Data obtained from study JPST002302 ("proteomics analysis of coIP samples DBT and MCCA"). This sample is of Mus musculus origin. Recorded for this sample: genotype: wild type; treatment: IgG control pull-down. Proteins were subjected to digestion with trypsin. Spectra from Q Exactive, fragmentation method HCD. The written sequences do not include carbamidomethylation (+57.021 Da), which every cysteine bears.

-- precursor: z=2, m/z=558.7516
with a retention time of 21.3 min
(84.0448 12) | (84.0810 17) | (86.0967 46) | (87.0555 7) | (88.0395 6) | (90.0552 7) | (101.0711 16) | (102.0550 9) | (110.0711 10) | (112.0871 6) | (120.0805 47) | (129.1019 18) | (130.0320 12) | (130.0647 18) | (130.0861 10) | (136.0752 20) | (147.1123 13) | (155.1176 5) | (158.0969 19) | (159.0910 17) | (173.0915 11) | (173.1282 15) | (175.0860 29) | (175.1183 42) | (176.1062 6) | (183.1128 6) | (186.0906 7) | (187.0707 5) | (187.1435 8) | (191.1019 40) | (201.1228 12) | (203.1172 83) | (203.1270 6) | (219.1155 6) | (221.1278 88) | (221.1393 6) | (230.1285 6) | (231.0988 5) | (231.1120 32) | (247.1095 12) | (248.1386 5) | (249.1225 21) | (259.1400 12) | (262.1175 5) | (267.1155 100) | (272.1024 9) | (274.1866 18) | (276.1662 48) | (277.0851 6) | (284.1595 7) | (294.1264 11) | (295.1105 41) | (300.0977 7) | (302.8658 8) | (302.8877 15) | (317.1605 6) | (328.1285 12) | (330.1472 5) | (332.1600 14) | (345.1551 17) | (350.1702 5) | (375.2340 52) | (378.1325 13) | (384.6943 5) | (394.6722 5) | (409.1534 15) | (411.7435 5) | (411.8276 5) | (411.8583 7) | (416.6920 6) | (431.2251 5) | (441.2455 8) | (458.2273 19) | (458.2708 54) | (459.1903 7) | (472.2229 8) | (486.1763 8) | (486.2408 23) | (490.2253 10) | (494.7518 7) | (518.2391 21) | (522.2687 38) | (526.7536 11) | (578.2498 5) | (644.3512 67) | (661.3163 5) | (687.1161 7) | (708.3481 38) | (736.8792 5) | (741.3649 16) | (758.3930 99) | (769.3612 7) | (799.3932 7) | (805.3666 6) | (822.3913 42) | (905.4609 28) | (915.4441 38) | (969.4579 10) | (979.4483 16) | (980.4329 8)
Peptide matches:
* M(ox)FNWM(ox)VTR [99%]
Mods: oxidation on M1 and oxidation on M5; Chemical formula: C49H73N13O13S2; Monoisotopic mass: 1115.4892 Da; Explained intensity: 45%; Backbone bonds with an ion: 7 of 7; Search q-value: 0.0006
Fragment matches: 267.12 -> a2+, 758.39 -> y6-CH4SO+, 644.35 -> y5-CH4SO+, 458.27 -> y4-CH4SO+, 375.23 -> y3+, 276.17 -> y2+, 120.08 -> imm(F), 822.39 -> y6+, 175.12 -> y1+, 295.11 -> b2+, 522.27 -> y4+, 708.35 -> y5+, 231.11 -> b2-CH4SO+, 905.46 -> y7-CH4SO+, 345.16 -> b3-CH4SO+, 159.09 -> imm(W), 409.15 -> b3+, 259.14 -> y2-NH3+, 526.75 -> precursor-CH4SO++, 969.46 -> y7+, 87.06 -> imm(N), 112.09 -> imm(R-NH3), 805.37 -> y6-NH3+